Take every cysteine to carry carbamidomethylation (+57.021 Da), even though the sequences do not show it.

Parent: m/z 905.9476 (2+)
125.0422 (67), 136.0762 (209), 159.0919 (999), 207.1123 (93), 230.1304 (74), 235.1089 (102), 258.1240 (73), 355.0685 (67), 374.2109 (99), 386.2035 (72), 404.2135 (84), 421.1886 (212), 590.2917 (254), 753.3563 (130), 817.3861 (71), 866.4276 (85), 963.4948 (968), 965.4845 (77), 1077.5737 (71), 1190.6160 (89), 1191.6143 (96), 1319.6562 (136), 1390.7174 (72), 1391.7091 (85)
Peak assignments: {"Y immonium": 136.0762, "W immonium": 159.0919, "a2": 207.1123, "internal AW-CO": 230.1304, "b2": 235.1089, "internal AW": 258.1240, "y3-H2O": 386.2035, "y3": 404.2135, "b3": 421.1886, "y4": 590.2917, "y5": 753.3563, "internal PLYWQE": 817.3861, "y6": 866.4276, "y7": 963.4948, "y9": 1190.6160, "y9 isotope": 1191.6143, "y10": 1319.6562, "y11": 1390.7174, "y11 isotope": 1391.7091}
Leading candidate: YAWAENLPLYWQEK (prob. 0.99)
Elemental formula: C88H119N19O23
Calculated mass: 1809.8726 Da
Intensity explained: 91%
Backbone bonds with an ion: 9 of 13
Protein match: histidine kinase (BruAb1_1642, Q57BM2)
Location: 41-54
Taxon: Brucella abortus

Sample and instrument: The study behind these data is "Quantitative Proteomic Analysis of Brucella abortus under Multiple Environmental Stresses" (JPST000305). Sample from Brucella abortus. Protease for the digest: trypsin. The peptides were measured on Q Exactive.